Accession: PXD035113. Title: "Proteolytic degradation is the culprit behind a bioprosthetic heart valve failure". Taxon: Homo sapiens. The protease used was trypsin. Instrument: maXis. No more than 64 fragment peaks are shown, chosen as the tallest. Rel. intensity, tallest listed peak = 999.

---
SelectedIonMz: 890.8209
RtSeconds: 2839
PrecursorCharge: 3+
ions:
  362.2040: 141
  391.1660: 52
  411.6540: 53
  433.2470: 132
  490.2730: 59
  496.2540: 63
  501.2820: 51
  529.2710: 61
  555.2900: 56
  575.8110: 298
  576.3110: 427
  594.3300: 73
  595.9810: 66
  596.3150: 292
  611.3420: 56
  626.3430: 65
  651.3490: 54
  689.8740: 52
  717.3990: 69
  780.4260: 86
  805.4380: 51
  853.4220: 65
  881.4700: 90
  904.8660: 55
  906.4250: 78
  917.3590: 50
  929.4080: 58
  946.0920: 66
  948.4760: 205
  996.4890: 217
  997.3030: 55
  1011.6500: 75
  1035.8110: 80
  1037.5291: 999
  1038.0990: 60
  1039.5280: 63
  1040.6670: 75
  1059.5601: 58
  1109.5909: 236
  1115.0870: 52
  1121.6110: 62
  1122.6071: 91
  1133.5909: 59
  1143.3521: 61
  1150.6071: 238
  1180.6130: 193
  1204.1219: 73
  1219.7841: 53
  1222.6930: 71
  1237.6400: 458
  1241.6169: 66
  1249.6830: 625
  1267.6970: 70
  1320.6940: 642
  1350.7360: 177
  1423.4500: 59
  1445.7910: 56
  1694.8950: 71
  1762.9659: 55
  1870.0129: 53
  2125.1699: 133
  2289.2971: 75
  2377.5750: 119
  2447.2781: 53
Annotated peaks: y4+ (362.2040), y5+ (433.2470), y6+ (596.3150), y8+ (780.4260), y9+ (881.4700), y10+ (996.4890), y11+ (1109.5909), y11++ (555.2900), y12+ (1180.6130), y13+ (1237.6400), y14+ (1350.7360), b5+ (651.3490), b7+ (853.4220), b9+ (1037.5291), b10+ (1150.6071), b10++ (575.8110), b11+ (1249.6830), b12+ (1320.6940), b13++ (717.3990), b8-H2O+ (948.4760)
Leading candidate: (+57.02)-LHLETDSLALVALGALDTALYAAGSK [tentative, 40%] or LH(+57.02)LETDSLALVALGALDTALYAAGSK [speculative, 15%] or LHLETD(+57.02)SLALVALGALDTALYAAGSK [speculative, 5%] or LHLE(+57.02)TDSLALVALGALDTALYAAGSK [speculative, 5%]
The site of the modification is ambiguous.
Neutral mass: 2669.441 Da